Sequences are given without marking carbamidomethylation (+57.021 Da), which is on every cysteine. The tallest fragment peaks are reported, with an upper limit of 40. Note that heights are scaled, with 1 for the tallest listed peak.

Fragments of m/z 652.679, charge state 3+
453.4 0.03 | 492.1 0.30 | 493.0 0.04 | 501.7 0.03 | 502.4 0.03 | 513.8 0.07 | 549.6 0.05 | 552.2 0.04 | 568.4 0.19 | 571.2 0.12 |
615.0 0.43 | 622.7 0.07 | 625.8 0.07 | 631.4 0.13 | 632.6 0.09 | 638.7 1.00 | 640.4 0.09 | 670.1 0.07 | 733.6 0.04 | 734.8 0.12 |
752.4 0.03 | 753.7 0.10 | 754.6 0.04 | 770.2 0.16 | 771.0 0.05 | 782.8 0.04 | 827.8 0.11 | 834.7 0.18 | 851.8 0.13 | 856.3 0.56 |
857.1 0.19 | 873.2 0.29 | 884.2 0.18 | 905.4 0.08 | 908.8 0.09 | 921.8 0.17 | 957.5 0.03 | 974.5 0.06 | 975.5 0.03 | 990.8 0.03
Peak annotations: 492.1 is y9^2; 549.6 is y10^2; 571.2 is y16^3 or b16^3; 615.0 is y17^3; 640.4 is y6; 670.1 is y12^2; 734.8 is y13^2; 770.2 is y14^2; 827.8 is y15^2; 856.3 is y16^2 or b16^2; 905.4 is b17^2; 921.8 is y17^2; 974.5 is b9; 975.5 is b9 M+1
Ranking: {"[Carbamyl]-AMGDAEIKDGERLPLAVK": 0.80, "other": 0.20}

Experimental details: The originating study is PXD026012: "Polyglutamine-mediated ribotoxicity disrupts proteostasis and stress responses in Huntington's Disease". The study covers Homo sapiens and Mus musculus. Recorded for this sample: method: CID, ion trap MS/MS peak list (MaxQuant). The enzyme used for digestion was trypsin. Low-resolution MS/MS; allow 0.5 m/z on fragment masses.